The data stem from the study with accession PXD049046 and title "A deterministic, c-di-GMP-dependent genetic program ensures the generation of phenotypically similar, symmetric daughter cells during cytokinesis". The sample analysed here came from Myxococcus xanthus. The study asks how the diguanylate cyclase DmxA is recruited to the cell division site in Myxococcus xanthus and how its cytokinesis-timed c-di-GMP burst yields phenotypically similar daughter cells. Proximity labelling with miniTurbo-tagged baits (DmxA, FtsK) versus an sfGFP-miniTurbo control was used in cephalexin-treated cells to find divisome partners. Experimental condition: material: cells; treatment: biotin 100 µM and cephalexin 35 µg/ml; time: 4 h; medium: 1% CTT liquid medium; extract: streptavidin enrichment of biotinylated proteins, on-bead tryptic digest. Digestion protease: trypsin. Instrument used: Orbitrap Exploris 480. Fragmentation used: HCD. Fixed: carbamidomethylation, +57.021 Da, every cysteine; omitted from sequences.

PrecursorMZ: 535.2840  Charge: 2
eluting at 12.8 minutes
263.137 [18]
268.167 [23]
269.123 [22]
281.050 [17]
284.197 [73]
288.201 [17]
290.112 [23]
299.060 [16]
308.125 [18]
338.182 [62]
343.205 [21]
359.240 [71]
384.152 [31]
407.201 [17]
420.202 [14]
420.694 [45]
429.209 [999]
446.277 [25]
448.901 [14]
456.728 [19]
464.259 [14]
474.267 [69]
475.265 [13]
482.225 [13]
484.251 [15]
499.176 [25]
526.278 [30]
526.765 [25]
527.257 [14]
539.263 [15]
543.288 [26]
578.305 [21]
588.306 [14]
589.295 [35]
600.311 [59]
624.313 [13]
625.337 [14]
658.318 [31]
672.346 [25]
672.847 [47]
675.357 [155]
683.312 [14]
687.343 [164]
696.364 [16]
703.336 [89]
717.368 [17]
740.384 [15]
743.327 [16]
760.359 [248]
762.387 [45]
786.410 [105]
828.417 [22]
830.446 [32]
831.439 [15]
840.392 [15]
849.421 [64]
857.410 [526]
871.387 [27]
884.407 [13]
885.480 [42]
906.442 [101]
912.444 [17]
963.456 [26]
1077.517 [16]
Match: VIPGNDDAIR
Reliability: 99%
Other candidates: nothing close
PTMs: none | Formula: C45H76N14O16 | Monoisotopic mass: 1068.5564 Da | Error: -2.7 ppm | Explained intensity: 59% | Cleavages seen: 7 of 9 | Protein: Small ribosomal subunit protein uS2 (rpsB, Q1D1H9) | Protein positions: 202-211 | Organism: Myxococcus xanthus | Measured neutral mass: 1068.553 Da | Residues whose order the peaks leave open: V1-I2, I9-R10
Peak labels: IPG internal at 268.17, PGN internal at 269.12, y2 at 288.20, y3 at 359.24, PGND internal at 384.15, y8-H2O++ at 420.20, y8-NH3++ at 420.69, y8++ at 429.21, y4 at 474.27, PGNDD internal at 499.18, parent-H2O++ at 526.28, y5 at 589.30, y6 at 703.34, y7-NH3 at 743.33, y7 at 760.36, y8-NH3 at 840.39, y8 at 857.41